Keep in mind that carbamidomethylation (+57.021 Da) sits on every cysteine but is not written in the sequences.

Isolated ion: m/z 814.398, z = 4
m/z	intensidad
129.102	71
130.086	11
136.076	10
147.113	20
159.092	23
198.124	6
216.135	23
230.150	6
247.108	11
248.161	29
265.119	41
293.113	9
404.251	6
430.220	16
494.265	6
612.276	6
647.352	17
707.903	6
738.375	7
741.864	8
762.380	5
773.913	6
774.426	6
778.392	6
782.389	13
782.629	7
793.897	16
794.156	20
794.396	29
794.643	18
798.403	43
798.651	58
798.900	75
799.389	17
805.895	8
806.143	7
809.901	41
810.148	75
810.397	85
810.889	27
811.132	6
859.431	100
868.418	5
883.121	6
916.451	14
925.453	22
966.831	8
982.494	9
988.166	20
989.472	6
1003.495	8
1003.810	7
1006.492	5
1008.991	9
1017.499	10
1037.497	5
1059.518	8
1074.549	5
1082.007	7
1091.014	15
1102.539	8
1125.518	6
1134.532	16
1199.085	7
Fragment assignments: 147.113 y1 | 248.161 y2 | 404.251 y4 | 647.352 y6 | 762.380 y7 | 859.431 y8 | 430.220 y8 2+ | 494.265 y9 2+ | 1074.549 y10 | 883.121 y24 3+ | 988.166 y26 3+ | 293.113 b2 | 738.375 b12 2+ | 925.453 b15 2+ | 1017.499 b17 2+ | 1091.014 b18 2+ | 1134.532 b19 2+ | 799.389 b20 3+ | 129.102 y1-H2O | 130.086 y1-NH3 | 230.150 y2-H2O | 778.392 b13-NH3 2+ | 916.451 b15-H2O 2+ | 1008.991 b17-NH3 2+ | 1082.007 b18-H2O 2+ | 1125.518 b19-H2O 2+ | 265.119 a2 | 798.403 prec-CH4SO 4+ | 809.901 prec-H2O 4+ | 810.148 prec-NH3 4+ | 198.124 int(SK-H2O) | 216.135 int(SK) | 612.276 int(PDGWGV) | 136.076 imm(Y) | 159.092 imm(W) | 798.651 prec-CH4SO 4+ M+1 | 798.900 prec-CH4SO 4+ M+2 | 810.397 prec-NH3 4+ M+1
Match: EYWENLRIASGRPYNPSM[+15.9949]SKPDGWGVTK
Confidence in the match: 99%
Molecular formula: C145H216N40O44S
Calculated monoisotopic mass: 3253.5615 Da
From protein: Betaine--homocysteine S-methyltransferase 1 (BHMT, Q93088)
Neutral mass: 3253.563 Da

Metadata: Species of origin: Homo sapiens. Experimental condition: method: Q Exactive, LC-MS/MS. Proteolytic enzyme: trypsin. Which fragmentation method? HCD.